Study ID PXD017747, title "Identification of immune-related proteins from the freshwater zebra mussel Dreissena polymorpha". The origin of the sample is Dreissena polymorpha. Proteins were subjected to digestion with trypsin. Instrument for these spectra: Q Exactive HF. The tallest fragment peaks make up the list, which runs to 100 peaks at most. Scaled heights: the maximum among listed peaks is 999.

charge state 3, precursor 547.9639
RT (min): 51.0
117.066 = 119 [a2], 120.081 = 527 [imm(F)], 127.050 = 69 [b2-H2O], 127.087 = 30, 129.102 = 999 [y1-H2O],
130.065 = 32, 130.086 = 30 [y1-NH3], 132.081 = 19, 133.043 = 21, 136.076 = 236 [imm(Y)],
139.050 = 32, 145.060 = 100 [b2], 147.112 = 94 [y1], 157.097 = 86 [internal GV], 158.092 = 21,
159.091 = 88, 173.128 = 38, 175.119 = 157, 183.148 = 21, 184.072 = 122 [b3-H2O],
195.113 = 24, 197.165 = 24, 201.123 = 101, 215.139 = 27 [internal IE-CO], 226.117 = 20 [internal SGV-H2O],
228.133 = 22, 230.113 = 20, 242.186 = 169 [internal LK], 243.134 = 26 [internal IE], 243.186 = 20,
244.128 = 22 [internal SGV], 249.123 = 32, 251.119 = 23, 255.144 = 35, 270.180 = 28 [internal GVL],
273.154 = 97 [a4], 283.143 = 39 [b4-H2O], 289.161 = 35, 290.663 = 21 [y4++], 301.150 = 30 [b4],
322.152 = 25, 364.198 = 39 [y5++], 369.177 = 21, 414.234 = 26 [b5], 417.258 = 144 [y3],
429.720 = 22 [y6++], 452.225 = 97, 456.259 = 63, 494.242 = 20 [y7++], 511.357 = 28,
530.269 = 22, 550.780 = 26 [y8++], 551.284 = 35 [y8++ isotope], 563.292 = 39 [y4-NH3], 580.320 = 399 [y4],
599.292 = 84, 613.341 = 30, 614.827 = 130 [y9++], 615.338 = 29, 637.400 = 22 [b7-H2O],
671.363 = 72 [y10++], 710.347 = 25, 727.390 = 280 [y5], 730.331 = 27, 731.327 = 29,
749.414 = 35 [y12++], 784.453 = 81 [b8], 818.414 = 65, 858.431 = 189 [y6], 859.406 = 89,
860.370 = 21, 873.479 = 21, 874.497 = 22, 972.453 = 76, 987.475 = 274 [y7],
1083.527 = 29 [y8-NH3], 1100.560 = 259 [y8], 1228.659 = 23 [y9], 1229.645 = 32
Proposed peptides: {"GSGVLKIEMFYNRK": "99%"}
Modifications: none; Theoretical neutral mass: 1640.8708 Da; Precursor error: -0.6 ppm; Share of listed intensity explained: 76%; Bonds covered: 10 of 13; Neutral mass: 1640.870 Da; Stretches of unproven order: G1-S2, G3-V4, N12-R13